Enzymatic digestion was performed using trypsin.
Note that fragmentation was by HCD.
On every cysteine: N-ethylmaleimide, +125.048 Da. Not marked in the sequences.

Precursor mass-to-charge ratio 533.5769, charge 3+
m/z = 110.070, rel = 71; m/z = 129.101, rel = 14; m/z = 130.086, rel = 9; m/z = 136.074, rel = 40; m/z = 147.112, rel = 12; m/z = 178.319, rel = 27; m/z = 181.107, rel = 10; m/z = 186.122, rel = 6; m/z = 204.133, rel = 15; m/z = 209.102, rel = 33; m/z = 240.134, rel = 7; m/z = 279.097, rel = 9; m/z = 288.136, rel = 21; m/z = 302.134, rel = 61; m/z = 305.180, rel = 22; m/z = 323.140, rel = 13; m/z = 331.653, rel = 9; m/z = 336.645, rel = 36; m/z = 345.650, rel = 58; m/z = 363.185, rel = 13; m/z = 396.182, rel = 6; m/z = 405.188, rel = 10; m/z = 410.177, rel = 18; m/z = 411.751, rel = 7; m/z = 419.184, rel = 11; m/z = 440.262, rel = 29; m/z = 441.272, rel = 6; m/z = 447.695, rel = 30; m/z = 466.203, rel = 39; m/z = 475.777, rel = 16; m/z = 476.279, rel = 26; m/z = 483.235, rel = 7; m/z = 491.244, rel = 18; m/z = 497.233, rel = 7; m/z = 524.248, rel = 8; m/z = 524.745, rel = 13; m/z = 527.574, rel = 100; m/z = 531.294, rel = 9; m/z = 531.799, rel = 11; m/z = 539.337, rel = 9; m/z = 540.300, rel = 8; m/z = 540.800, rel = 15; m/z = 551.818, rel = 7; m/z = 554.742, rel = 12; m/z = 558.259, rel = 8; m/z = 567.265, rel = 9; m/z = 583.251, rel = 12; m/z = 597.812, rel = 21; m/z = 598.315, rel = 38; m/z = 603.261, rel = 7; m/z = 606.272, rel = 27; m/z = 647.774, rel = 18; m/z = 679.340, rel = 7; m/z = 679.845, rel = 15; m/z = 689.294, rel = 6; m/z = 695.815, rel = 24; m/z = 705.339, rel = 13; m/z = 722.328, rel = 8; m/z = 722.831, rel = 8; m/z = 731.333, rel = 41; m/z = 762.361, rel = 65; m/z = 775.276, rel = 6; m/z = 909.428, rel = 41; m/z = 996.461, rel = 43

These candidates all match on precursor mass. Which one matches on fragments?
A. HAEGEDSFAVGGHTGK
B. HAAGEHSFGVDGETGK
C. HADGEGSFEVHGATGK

B, HAAGEHSFGVDGETGK.

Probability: 99%
Identified fragments:
110.070 imm(H)
129.101 y1-H2O
130.086 y1-NH3
147.112 y1
181.107 a2
186.122 y2-H2O
204.133 y2
209.102 b2
302.134 b6^2+
305.180 y3
336.645 b7-H2O^2+
345.650 b7^2+
410.177 b8-H2O^2+
419.184 b8^2+
447.695 b9^2+
466.203 b5
491.244 y5
497.233 b10^2+
527.574 p-H2O^3+
554.742 b11^2+
558.259 y11-H2O^2+
567.265 y11^2+
583.251 b12^2+
603.261 b6
606.272 y6
647.774 b13^2+
689.294 b14-H2O^2+
695.815 y14^2+
705.339 y7
722.328 y15-H2O^2+
722.831 y15-H2O^2+ iso1
731.333 y15^2+
762.361 y8
909.428 y9
996.461 y10